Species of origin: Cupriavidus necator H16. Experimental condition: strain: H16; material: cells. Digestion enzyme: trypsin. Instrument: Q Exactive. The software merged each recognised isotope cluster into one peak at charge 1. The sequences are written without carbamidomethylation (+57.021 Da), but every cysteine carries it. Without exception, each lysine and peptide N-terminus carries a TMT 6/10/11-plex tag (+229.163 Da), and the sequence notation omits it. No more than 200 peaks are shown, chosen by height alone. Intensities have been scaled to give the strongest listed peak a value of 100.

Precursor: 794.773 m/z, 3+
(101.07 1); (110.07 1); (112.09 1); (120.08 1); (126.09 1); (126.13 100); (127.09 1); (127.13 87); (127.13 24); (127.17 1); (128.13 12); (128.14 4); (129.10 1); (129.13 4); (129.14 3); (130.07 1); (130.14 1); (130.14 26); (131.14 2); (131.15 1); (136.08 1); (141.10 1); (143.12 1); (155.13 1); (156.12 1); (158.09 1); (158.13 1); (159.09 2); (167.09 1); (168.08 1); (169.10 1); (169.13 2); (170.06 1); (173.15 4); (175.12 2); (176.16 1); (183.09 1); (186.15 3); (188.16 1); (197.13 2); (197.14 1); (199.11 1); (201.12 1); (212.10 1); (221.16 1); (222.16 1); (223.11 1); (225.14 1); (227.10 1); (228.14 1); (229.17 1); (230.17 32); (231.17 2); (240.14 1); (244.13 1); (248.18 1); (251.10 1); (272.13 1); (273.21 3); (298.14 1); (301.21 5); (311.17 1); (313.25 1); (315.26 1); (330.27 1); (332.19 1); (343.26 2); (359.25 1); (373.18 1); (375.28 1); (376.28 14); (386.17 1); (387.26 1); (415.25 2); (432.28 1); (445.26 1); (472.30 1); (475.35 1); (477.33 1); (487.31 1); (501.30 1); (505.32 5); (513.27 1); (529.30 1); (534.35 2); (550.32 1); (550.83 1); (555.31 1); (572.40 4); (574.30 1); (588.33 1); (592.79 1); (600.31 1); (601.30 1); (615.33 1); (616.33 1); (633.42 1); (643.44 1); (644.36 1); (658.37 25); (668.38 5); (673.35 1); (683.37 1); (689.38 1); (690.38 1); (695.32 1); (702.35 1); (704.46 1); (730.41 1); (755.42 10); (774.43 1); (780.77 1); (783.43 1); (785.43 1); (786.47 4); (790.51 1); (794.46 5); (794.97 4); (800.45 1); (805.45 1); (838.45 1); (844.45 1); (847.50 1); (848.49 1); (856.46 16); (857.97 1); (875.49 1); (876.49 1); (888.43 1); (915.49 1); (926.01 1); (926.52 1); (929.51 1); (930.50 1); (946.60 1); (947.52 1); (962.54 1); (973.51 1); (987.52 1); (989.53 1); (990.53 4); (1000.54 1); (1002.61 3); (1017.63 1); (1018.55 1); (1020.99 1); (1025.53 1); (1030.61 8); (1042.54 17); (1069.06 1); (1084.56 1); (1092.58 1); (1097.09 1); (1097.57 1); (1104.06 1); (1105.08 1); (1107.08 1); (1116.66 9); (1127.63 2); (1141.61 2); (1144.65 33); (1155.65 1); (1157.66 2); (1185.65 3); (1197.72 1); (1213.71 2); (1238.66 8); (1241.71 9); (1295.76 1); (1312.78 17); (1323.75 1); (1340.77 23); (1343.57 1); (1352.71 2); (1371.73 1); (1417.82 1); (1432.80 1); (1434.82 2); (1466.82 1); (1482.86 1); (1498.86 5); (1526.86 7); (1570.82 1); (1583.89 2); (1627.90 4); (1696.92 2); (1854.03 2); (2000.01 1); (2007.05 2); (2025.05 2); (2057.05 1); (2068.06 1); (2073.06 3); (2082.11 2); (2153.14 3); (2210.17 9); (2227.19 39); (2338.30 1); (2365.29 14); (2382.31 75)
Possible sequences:
- ANNSGKNPVWTSYEK - 99%
Modifications: only the fixed ones; Elemental formula: C98[13C]12H171N24[15N]3O31; Share of listed intensity explained: 74%; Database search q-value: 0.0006; Protein's organism: Cupriavidus necator
Fragment ions: 126.13 = tag reporter | 127.13 = tag reporter | 127.13 = tag reporter | 128.13 = tag reporter | 128.14 = tag reporter | 129.13 = tag reporter | 129.14 = tag reporter | 130.14 = tag reporter | 130.14 = tag reporter | 131.14 = tag reporter | 131.15 = tag reporter | 136.08 = immonium Y | 159.09 = immonium W | 230.17 = intact tag | 231.17 = intact tag M+1 | 273.21 = a1 | 301.21 = b1 | 311.17 = internal-NPV | 359.25 = y1-NH3 | 376.28 = y1 | 387.26 = a2 | 415.25 = b2 | 487.31 = y2-H2O | 501.30 = a3 | 505.32 = y2 | 529.30 = b3 | 588.33 = a4 | 616.33 = b4 | 668.38 = y3 | 673.35 = b5 | 755.42 = y4 | 805.45 = b11-H2O++ | 838.45 = y5-H2O | 856.46 = y5 | 857.97 = b12++ | 875.49 = y11-NH3++ | 930.50 = b13-H2O++ | 1002.61 = a6 | 1030.61 = b6 | 1042.54 = y6 | 1116.66 = a7 | 1127.63 = b7-NH3 | 1141.61 = y7 | 1144.65 = b7 | 1213.71 = a8 | 1238.66 = y8 | 1241.71 = b8 | 1312.78 = a9 | 1323.75 = b9-NH3 | 1340.77 = b9 | 1352.71 = y9 | 1498.86 = a10 | 1526.86 = b10 | 1627.90 = b11 | 1696.92 = b12-H2O | 1854.03 = y12 | 2007.05 = b14 | 2082.11 = y14 | 2382.31 = precursor